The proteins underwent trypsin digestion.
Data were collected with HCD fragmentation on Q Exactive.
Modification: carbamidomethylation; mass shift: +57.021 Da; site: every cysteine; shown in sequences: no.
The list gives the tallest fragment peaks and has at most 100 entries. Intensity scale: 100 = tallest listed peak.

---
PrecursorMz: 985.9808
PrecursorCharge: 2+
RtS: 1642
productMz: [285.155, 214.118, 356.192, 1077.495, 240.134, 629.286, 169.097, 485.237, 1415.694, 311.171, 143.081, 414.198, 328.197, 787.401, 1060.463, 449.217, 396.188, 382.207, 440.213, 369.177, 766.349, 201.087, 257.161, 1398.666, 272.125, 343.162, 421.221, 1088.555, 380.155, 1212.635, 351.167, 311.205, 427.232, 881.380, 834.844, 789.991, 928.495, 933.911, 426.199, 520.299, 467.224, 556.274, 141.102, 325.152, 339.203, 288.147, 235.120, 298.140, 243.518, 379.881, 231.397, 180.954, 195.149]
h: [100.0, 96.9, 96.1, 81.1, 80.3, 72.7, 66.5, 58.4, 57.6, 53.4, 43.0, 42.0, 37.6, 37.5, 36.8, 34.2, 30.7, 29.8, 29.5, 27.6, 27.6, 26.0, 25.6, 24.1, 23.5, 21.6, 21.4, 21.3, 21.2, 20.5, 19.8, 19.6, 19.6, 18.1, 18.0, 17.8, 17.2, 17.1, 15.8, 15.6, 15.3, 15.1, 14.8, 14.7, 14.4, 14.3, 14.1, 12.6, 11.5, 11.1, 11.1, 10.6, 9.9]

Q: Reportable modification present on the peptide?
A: No reportable modification.

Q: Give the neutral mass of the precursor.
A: It comes to 1969.947 Da, via (m/z − 1.00728) × 2.

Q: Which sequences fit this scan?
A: AAAAAAEPAAVPVDHPAEQAN
Match probability: 0.99

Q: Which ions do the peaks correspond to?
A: 141.102 [int PA-CO]; 143.081 [b2]; 169.097 [int PA]; 201.087 [int AE]; 214.118 [b3]; 235.120 [int HP]; 240.134 [int PAA]; 257.161 [a4]; 272.125 [int AAE]; 285.155 [b4]; 298.140 [int AEP]; 328.197 [a5]; 339.203 [int PAAV]; 343.162 [int AAAE]; 356.192 [b5]; 369.177 [int AAEP]; 426.199 [int PAEQ]; 427.232 [b6]; 449.217 [int PVDH]; 556.274 [b7]; 629.286 [y6]; 766.349 [y7]; 881.380 [y8]; 1060.463 [y10-NH3]; 1077.495 [y10]; 1398.666 [y14-NH3]; 1415.694 [y14]

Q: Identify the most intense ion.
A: m/z 285.155 is due to b4, that is, the first 4 residues (AAAA), charge 1+.

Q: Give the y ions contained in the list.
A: y6, y7, y8, y10 and y14.

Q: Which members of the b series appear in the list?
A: b2, b3, b4, b5, b6 and b7.